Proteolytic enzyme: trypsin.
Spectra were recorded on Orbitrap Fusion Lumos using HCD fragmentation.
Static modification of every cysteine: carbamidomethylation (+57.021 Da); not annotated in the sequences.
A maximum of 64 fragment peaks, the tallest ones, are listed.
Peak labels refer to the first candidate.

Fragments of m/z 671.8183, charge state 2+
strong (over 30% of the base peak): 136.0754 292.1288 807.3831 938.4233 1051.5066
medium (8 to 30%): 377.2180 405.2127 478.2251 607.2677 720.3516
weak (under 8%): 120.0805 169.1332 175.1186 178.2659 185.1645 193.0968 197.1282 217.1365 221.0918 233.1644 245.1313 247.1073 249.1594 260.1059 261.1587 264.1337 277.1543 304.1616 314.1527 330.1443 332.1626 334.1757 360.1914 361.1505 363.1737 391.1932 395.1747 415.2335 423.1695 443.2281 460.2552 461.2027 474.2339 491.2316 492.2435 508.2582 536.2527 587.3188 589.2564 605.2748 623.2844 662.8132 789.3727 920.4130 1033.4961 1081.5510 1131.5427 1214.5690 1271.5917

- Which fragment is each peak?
  136.0754	Y immonium
175.1186	y1
193.0968	int GY-CO
217.1365	int LM-CO
221.0918	int GY
245.1313	int LM
249.1594	int YL-CO
264.1337	a3
277.1543	int YL
292.1288	b3
304.1616	y2
314.1527	int LMS-H2O
332.1626	int LMS
334.1757	int GYL
377.2180	a4
391.1932	y3
405.2127	b4
461.2027	y4-NH3
478.2251	y4
508.2582	a5
536.2527	b5
589.2564	y5-H2O
605.2748	b6-H2O
607.2677	y5
623.2844	b6
662.8132	precursor-H2O²⁺
720.3516	y6
789.3727	y7-H2O
807.3831	y7
920.4130	y8-H2O
938.4233	y8
1033.4961	y9-H2O
1051.5066	y9
1214.5690	y10
1271.5917	y11

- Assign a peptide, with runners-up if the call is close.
  AGYLMSLESSER (prob. 99%)

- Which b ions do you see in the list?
  b3, b4, b5 and b6.

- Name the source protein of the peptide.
  Cytochrome b-c1 complex subunit 2, mitochondrial (UQCRC2, A0A096NHA5, Papio anubis), residues 380 to 391.